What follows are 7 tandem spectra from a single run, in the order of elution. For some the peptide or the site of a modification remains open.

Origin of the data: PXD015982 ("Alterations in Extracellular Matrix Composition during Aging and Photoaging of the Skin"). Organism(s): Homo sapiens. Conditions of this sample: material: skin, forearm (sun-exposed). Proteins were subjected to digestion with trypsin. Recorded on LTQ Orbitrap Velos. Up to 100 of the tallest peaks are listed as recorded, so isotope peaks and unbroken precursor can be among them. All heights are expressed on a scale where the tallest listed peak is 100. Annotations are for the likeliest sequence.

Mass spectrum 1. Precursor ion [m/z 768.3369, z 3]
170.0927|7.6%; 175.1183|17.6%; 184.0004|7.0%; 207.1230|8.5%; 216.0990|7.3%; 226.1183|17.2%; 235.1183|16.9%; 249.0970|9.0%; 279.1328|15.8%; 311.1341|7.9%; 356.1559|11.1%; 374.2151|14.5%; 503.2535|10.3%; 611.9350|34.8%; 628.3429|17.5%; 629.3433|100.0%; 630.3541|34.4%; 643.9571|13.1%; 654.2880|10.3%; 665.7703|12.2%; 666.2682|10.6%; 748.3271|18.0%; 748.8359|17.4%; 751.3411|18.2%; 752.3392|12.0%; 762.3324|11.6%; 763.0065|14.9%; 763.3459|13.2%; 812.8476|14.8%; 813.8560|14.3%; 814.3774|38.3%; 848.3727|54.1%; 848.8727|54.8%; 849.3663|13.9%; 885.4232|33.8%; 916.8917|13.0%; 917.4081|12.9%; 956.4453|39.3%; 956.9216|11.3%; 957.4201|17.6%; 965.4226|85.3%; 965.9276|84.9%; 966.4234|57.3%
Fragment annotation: nothing assigned
Interpretation: no reliable match

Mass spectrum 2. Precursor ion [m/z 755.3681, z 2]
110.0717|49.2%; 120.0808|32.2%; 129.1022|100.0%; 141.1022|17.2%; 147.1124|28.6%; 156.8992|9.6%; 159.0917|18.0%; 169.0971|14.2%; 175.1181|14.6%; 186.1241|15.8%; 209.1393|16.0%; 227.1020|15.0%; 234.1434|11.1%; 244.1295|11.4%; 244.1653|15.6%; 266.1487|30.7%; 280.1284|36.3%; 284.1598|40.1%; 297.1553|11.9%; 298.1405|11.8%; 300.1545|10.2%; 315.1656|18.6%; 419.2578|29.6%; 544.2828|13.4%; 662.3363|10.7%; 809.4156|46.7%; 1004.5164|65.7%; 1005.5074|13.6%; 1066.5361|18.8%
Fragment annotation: Imm-F = 120.0808 | y1-H2O = 129.1022 | y1 = 147.1124 | Imm-W = 159.0917 | b2-NH3 = 227.1020 | y2 = 234.1434 | b2 = 244.1295 | b3-H2O = 297.1553 | b3-NH3 = 298.1405 | b3 = 315.1656 | y3 = 419.2578 | y5 = 662.3363 | y6 = 809.4156 | y8 = 1066.5361
Interpretation: KDAEAWFNEK[Carbamidomethyl]SK
Reliability: leaning

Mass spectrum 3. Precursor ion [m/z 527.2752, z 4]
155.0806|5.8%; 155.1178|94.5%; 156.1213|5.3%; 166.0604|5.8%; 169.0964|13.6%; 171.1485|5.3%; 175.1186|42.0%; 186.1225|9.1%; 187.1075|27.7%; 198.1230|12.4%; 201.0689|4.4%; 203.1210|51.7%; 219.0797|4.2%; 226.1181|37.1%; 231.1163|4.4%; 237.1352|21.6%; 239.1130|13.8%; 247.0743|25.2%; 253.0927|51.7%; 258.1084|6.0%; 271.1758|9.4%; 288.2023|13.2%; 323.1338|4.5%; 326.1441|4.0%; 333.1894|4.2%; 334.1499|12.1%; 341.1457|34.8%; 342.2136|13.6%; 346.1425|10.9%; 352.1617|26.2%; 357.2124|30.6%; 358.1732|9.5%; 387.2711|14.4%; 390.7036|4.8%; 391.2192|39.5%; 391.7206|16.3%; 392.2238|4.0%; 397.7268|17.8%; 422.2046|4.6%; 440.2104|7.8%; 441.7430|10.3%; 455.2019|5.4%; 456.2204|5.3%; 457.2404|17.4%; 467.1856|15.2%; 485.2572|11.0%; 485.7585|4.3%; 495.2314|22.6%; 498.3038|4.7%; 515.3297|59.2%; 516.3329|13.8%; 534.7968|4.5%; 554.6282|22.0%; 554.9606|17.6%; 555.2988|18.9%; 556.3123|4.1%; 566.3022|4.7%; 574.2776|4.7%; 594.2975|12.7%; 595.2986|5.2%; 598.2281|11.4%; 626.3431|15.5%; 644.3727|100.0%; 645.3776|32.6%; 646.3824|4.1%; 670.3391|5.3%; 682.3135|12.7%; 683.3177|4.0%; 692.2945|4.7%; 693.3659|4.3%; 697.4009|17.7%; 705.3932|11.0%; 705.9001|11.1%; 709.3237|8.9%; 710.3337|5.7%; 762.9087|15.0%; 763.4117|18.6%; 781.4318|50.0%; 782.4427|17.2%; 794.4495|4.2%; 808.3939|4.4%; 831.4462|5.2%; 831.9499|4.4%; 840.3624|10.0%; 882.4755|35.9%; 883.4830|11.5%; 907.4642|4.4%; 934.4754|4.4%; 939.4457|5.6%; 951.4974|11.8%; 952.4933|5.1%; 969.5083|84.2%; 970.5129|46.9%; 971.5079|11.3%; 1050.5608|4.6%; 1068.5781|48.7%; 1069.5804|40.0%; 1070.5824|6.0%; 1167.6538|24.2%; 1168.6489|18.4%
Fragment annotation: int(VS-H2O) = 169.0964 | y1 = 175.1186 | int(VS) = 187.1075 | a2 = 203.1210 | int(MD-CO) = 219.0797 | b2 = 231.1163 | int(VH) = 237.1352 | int(TH) = 239.1130 | int(MD) = 247.0743 | int(HD) = 253.0927 | int(EQ) = 258.1084 | y2-NH3 = 271.1758 | y2 = 288.2023 | int(STH) = 326.1441 | int(GK[Carbamidomethyl]V) = 342.2136 | b3 = 346.1425 | int(DVH) = 352.1617 | int(DGK[Carbamidomethyl]) = 358.1732 | y3 = 387.2711 | y6++ = 391.2192 | y6++ 13C = 391.7206 | y6++ 13C2 = 392.2238 | y7++ = 441.7430 | int(DGK[Carbamidomethyl]V) = 457.2404 | int(DVHD) = 467.1856 | y8++ = 485.2572 | y8++ 13C = 485.7585 | int(HDGK[Carbamidomethyl]) = 495.2314 | y4-NH3 = 498.3038 | y4 = 515.3297 | y4 13C = 516.3329 | y9++ = 534.7968 | y14+++ = 554.6282 | y14+++ 13C = 554.9606 | y14+++ 13C2 = 555.2988 | y5 = 644.3727 | y5 13C = 645.3776 | y5 13C2 = 646.3824 | y12++ = 705.3932 | y12++ 13C = 705.9001 | y13++ = 762.9087 | y13++ 13C = 763.4117 | y6 = 781.4318 | y14++ = 831.4462 | y14++ 13C = 831.9499 | y7 = 882.4755 | y7 13C = 883.4830 | y8-H2O = 951.4974 | y8-H2O 13C = 952.4933 | y8 = 969.5083 | y8 13C = 970.5129 | y8 13C2 = 971.5079 | y9-H2O = 1050.5608 | y9 = 1068.5781 | y9 13C = 1069.5804 | y9 13C2 = 1070.5824 | y10 = 1167.6538 | y10 13C = 1168.6489
Interpretation: VMDVHDGK[Carbamidomethyl]VVSTHEQVLR
Reliability: leaning

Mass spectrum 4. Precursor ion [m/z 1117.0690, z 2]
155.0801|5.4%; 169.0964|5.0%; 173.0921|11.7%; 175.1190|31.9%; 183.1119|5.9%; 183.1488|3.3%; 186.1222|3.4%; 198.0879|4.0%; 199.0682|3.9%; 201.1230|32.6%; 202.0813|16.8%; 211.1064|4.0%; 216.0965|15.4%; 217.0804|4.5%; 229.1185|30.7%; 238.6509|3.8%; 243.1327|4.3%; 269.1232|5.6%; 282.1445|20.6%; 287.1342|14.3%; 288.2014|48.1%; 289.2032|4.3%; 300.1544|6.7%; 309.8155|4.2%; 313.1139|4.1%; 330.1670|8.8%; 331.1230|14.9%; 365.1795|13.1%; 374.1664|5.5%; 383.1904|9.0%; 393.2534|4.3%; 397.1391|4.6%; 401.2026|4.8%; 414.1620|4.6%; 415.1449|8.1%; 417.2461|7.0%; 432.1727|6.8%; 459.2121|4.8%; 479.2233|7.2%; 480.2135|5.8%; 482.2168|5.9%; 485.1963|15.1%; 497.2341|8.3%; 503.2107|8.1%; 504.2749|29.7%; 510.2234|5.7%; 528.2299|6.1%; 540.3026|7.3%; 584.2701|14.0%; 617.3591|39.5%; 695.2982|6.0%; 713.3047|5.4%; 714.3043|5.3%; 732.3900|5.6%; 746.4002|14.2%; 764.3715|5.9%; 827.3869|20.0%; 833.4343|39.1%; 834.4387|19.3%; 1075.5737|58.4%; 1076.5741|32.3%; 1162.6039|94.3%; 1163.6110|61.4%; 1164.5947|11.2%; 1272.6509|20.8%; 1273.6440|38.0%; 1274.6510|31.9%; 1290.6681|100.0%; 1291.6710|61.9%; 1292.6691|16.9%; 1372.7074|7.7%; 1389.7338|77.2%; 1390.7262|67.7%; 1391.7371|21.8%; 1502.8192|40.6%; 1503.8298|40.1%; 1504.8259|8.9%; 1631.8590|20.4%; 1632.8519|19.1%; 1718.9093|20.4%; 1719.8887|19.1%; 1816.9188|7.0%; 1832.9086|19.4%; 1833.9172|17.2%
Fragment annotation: int(AT-H2O) = 155.0801 | int(AT) = 173.0921 | y1 = 175.1190 | int(TN-H2O) = 198.0879 | a2 = 201.1230 | int(NS) = 202.0813 | b2-H2O = 211.1064 | int(TN) = 216.0965 | int(SE) = 217.0804 | b2 = 229.1185 | int(EL) = 243.1327 | int(ATN-H2O) = 269.1232 | b3-H2O = 282.1445 | int(ATN) = 287.1342 | y2 = 288.2014 | y2 13C = 289.2032 | b3 = 300.1544 | int(NSE-H2O) = 313.1139 | int(SEL) = 330.1670 | int(NSE) = 331.1230 | int(ATNS) = 374.1664 | b4-H2O = 383.1904 | b4 = 401.2026 | y3 = 417.2461 | int(TNSE) = 432.1727 | b5-H2O = 497.2341 | y4 = 504.2749 | b6-H2O = 584.2701 | y5 = 617.3591 | b7-H2O = 713.3047 | y6 = 746.4002 | b8-NH3 = 827.3869 | y7 = 833.4343 | y7 13C = 834.4387 | y9 = 1075.5737 | y9 13C = 1076.5741 | y10 = 1162.6039 | y10 13C = 1163.6110 | y11-H2O = 1272.6509 | y11-NH3 = 1273.6440 | y11-NH3 13C = 1274.6510 | y11 = 1290.6681 | y11 13C = 1291.6710 | y11 13C2 = 1292.6691 | y12-NH3 = 1372.7074 | y12 = 1389.7338 | y12 13C = 1390.7262 | y12 13C2 = 1391.7371 | y13 = 1502.8192 | y13 13C = 1503.8298 | y13 13C2 = 1504.8259 | y14 = 1631.8590 | y14 13C = 1632.8519 | y15 = 1718.9093
Interpretation: EVATNSELVQSGK[Carbamidomethyl]SEISELR
Reliability: leaning

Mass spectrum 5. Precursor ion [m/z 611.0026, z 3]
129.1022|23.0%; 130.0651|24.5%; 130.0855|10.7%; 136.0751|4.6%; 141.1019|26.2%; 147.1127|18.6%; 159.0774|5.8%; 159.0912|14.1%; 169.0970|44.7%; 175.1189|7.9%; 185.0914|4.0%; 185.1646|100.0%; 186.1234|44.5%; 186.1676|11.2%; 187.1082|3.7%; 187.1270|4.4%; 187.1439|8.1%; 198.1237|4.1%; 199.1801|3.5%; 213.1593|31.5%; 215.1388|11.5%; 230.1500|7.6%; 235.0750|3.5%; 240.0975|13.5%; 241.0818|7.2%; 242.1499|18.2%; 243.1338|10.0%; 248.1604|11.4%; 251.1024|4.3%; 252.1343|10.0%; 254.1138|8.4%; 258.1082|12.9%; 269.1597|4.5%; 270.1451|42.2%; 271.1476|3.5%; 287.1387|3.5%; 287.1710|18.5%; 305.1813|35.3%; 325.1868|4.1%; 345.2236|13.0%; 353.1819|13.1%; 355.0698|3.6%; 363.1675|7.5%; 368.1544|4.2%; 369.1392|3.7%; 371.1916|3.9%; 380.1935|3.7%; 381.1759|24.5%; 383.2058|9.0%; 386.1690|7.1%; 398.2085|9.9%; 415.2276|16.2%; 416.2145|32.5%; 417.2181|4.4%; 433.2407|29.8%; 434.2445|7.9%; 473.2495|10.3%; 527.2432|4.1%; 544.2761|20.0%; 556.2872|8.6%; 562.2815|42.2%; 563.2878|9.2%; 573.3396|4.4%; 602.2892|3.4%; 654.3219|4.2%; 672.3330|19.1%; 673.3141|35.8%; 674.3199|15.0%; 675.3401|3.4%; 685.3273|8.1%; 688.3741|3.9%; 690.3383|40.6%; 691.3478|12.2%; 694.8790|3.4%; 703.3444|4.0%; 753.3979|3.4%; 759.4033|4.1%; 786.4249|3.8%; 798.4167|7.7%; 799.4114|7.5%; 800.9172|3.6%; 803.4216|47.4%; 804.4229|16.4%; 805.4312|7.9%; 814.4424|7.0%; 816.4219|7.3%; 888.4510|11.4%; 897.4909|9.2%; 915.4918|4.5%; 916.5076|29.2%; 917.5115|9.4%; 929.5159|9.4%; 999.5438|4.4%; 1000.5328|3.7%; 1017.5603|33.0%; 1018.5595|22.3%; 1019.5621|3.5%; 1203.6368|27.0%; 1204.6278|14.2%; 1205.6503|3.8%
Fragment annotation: y1-H2O = 129.1022 | y1-NH3 = 130.0855 | y1 = 147.1127 | int(GT) = 159.0774 | Imm-W = 159.0912 | a2 = 185.1646 | a2 13C = 186.1676 | int(TL-CO) = 187.1439 | b2 = 213.1593 | int(TL) = 215.1388 | y2-H2O = 230.1500 | int(QE-H2O) = 240.0975 | int(LQ) = 242.1499 | int(LE) = 243.1338 | y2 = 248.1604 | int(QE) = 258.1082 | y3-H2O = 287.1710 | y3 = 305.1813 | int(LQE-H2O) = 353.1819 | int(QEQ-H2O) = 368.1544 | int(LQE) = 371.1916 | int(QEQ) = 386.1690 | y4-H2O = 415.2276 | y4-NH3 = 416.2145 | y4-NH3 13C = 417.2181 | y4 = 433.2407 | y4 13C = 434.2445 | int(TK[Carbamidomethyl]W) = 473.2495 | y5-H2O = 544.2761 | y5 = 562.2815 | y5 13C = 563.2878 | int(ETK[Carbamidomethyl]W) = 602.2892 | y6-H2O = 672.3330 | y6-NH3 = 673.3141 | y6-NH3 13C = 674.3199 | y6 = 690.3383 | y6 13C = 691.3478 | y11++ = 694.8790 | y13-H2O++ = 800.9172 | y7 = 803.4216 | y7 13C = 804.4229 | y7 13C2 = 805.4312 | b6 = 814.4424 | b7 = 915.4918 | y8 = 916.5076 | y8 13C = 917.5115 | y9-H2O = 999.5438 | y9-NH3 = 1000.5328 | y9 = 1017.5603 | y9 13C = 1018.5595 | y9 13C2 = 1019.5621 | y10 = 1203.6368
Interpretation: VLETK[Carbamidomethyl]WTLLQEQGTK
Reliability: leaning

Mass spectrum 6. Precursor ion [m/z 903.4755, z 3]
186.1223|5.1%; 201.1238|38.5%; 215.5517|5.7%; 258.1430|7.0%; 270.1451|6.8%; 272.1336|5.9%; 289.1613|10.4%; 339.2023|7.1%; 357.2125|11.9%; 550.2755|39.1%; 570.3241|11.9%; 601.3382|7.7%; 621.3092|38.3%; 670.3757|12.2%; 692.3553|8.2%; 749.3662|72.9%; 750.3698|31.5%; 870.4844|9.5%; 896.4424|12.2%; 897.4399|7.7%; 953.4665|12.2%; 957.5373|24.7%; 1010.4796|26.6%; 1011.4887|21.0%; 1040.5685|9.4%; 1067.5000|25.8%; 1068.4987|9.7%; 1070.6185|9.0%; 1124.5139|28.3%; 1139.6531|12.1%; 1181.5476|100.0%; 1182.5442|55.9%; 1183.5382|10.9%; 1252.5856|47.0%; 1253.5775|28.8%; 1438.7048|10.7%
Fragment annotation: b2 = 201.1238 | int(SVA) = 258.1430 | y3-NH3 = 272.1336 | y3 = 289.1613 | b4-H2O = 339.2023 | b4 = 357.2125 | y6 = 550.2755 | b12-H2O++ = 570.3241 | y7 = 621.3092 | b14-H2O++ = 670.3757 | y8 = 692.3553 | y9 = 749.3662 | y9 13C = 750.3698 | y10 = 896.4424 | y10 13C = 897.4399 | y11 = 953.4665 | b10 = 957.5373 | y12 = 1010.4796 | y12 13C = 1011.4887 | y13 = 1067.5000 | y13 13C = 1068.4987 | b11 = 1070.6185 | y14 = 1124.5139 | b12-H2O = 1139.6531 | y15 = 1181.5476 | y15 13C = 1182.5442 | y15 13C2 = 1183.5382 | y16 = 1252.5856 | y18 = 1438.7048
Interpretation: SLVGLGGTK[Carbamidomethyl]SISISVAGGGGGFGAAGGFGGR
Reliability: leaning

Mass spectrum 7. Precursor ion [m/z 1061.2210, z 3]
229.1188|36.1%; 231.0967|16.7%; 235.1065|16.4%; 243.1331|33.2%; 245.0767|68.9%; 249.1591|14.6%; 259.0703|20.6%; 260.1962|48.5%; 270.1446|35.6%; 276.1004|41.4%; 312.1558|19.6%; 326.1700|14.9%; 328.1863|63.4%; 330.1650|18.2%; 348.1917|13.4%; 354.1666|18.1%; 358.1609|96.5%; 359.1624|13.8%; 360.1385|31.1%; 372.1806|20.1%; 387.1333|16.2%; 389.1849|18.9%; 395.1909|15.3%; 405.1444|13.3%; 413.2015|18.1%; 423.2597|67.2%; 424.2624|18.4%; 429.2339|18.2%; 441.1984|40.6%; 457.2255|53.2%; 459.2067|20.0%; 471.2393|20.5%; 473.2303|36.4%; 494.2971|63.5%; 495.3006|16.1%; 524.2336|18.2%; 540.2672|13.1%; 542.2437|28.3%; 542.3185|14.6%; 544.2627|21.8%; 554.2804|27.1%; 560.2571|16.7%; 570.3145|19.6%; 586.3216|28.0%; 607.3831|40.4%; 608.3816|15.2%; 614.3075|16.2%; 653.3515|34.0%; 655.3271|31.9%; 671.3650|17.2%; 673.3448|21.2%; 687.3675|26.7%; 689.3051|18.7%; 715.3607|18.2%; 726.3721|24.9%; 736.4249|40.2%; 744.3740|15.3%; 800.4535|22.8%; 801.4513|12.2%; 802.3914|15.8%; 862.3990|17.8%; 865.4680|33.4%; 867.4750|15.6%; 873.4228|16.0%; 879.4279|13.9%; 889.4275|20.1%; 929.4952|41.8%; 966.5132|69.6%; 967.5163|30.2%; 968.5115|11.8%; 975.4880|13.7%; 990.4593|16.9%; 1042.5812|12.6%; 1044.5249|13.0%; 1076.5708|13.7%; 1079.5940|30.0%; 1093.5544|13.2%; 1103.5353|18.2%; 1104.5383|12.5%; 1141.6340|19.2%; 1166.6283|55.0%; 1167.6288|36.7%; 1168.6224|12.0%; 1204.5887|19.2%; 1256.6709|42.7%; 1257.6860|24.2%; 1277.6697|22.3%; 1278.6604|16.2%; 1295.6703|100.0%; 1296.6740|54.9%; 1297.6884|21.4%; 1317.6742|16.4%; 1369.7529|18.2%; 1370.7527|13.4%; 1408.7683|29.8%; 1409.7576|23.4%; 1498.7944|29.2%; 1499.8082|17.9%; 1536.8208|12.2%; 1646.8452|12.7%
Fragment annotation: y2 = 260.1962 | int(IES-H2O) = 312.1558 | b3 = 328.1863 | int(IES) = 330.1650 | int(LAY) = 348.1917 | int(LDE) = 358.1609 | int(LDE) 13C = 359.1624 | int(TEE) = 360.1385 | int(EM[Oxidation]Q-H2O) = 387.1333 | int(M[Oxidation]QI) = 389.1849 | int(EM[Oxidation]Q) = 405.1444 | y3 = 423.2597 | y3 13C = 424.2624 | a4 = 429.2339 | b4 = 457.2255 | int(DELT) = 459.2067 | y4 = 494.2971 | y4 13C = 495.3006 | a5 = 542.3185 | b5 = 570.3145 | y5 = 607.3831 | y5 13C = 608.3816 | b6-H2O = 653.3515 | b6 = 671.3650 | y6 = 736.4249 | y7 = 865.4680 | b8-H2O = 867.4750 | y8 = 966.5132 | y8 13C = 967.5163 | y8 13C2 = 968.5115 | y9 = 1079.5940 | b10 = 1141.6340 | y10 = 1166.6283 | y10 13C = 1167.6288 | y10 13C2 = 1168.6224 | b11 = 1256.6709 | y11-H2O = 1277.6697 | y11 = 1295.6703 | y11 13C = 1296.6740 | y11 13C2 = 1297.6884 | b12 = 1369.7529 | b12 13C = 1370.7527 | y12 = 1408.7683 | b13 = 1498.7944 | b13 13C = 1499.8082 | y13 = 1536.8208
Interpretation: VLDELTLTK[Carbamidomethyl]ADLEM[Oxidation]QIESLTEELAYLK
Reliability: leaning